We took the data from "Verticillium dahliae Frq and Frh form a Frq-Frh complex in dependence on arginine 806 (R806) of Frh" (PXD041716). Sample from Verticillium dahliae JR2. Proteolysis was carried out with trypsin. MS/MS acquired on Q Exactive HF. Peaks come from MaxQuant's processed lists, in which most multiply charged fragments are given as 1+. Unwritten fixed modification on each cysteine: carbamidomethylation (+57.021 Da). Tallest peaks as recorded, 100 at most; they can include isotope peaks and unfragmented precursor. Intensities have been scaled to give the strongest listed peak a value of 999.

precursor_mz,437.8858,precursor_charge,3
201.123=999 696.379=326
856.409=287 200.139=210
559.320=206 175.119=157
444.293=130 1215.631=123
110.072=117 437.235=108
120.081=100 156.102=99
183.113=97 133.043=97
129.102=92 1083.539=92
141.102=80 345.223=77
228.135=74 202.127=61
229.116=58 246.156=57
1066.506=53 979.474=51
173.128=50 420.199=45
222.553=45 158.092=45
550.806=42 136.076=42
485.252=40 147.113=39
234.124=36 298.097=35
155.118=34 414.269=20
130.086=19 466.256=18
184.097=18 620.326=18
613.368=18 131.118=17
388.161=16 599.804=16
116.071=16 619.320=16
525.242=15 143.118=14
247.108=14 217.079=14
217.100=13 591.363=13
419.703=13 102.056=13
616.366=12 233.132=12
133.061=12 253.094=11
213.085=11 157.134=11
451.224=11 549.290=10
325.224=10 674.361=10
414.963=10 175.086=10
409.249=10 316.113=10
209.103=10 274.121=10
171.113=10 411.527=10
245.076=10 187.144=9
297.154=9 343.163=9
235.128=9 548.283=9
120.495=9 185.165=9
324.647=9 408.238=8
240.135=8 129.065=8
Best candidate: DINLCHDVVAR (99%)
Mass error: -3.5 ppm
Explained intensity: 68%
Backbone bonds with an ion: 9 of 10
Order taken from the database: D1-I2
Fragment annotation: 201.123 = a2; 696.379 = y6; 856.409 = y7; 200.139 = internal IN-CO; 559.320 = y5; 175.119 = y1; 444.293 = y4; 110.072 = immonium H; 133.043 = immonium C(cam); 1083.539 = y9; 345.223 = y3; 228.135 = internal IN; 202.127 = a2 13C; 229.116 = b2; 246.156 = y2; 1066.506 = b9; 420.199 = y7-NH3(2+); 158.092 = y1-NH3; 485.252 = y8(2+); 298.097 = internal CH; 525.242 = b9-NH3(2+); 143.118 = internal VA-CO; 419.703 = y7-H2O(2+); 253.094 = internal HD; 274.121 = internal LC; 171.113 = internal VA; 343.163 = b3